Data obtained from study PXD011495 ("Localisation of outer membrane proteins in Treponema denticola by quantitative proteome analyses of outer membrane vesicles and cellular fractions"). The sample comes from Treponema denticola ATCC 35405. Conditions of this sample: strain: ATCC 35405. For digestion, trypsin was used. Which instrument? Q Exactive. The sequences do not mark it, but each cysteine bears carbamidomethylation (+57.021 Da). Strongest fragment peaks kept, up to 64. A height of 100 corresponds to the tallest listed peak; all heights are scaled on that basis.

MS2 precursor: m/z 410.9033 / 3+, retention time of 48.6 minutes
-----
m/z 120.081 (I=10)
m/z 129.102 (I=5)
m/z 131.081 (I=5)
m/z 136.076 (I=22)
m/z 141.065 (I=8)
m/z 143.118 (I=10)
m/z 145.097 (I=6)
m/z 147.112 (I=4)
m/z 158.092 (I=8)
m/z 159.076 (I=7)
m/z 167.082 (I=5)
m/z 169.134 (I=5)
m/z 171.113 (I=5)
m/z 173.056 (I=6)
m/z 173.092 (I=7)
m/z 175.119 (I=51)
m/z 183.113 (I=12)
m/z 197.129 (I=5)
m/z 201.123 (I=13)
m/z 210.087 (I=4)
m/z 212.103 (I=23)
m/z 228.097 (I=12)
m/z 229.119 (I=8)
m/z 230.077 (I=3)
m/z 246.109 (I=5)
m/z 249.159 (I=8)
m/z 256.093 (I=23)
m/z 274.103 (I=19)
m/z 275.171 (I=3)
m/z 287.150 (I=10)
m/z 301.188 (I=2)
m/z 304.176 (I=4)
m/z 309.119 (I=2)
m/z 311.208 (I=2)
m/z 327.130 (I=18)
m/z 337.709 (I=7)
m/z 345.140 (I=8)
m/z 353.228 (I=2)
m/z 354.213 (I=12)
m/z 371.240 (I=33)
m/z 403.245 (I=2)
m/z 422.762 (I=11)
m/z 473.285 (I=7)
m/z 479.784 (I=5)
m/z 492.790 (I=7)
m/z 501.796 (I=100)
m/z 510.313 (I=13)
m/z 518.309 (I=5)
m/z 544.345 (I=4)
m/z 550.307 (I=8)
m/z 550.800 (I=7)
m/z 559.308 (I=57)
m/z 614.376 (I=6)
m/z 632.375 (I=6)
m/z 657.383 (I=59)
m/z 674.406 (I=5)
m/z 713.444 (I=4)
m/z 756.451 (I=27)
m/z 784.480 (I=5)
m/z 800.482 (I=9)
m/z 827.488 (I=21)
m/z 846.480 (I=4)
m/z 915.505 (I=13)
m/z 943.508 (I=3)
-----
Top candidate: IDGTAVFRPVR
Conf.: 99%
Next best: none close
Modifications: none; Chemical formula: C55H91N17O15; Theoretical neutral mass: 1229.6881 Da; Error: +0.0 ppm; Matched intensity: 74%; Bond coverage: 7 of 10; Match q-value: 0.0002; Protein match: Outer membrane protein beta-barrel domain-containing protein (TDE_0014, Q73RS1); Residues: 32-42; Protein's organism: Treponema denticola
Annotation: 175.119 is y1 +R | 371.240 is y3 +PV | 674.406 is y5 +FR | 337.709 is y5^2 | 422.762 is y7^2 +AV | 473.285 is y8^2 +T | 501.796 is y9^2 +G | 559.308 is y10^2 +D | 229.119 is b2 +ID | 158.092 is y1-NH3 | 353.228 is y3-H2O | 354.213 is y3-NH3 | 510.313 is y4-NH3 | 657.383 is y5-NH3 | 756.451 is y6-NH3 | 827.488 is y7-NH3 | 492.790 is y9-H2O^2 | 550.307 is y10-H2O^2 | 550.800 is y10-NH3^2 | 201.123 is a2 | 131.081 is int GT-CO | 141.065 is int GT-H2O | 143.118 is int AV-CO | 145.097 is int TA-CO | 159.076 is int GT | 169.134 is int PV-CO | 171.113 is int AV | 173.056 is int DG | 173.092 is int TA | 197.129 is int PV | 256.093 is int DGT-H2O | 274.103 is int DGT | 304.176 is int FR | 345.140 is int DGTA | 403.245 is int VFR | 120.081 is immonium F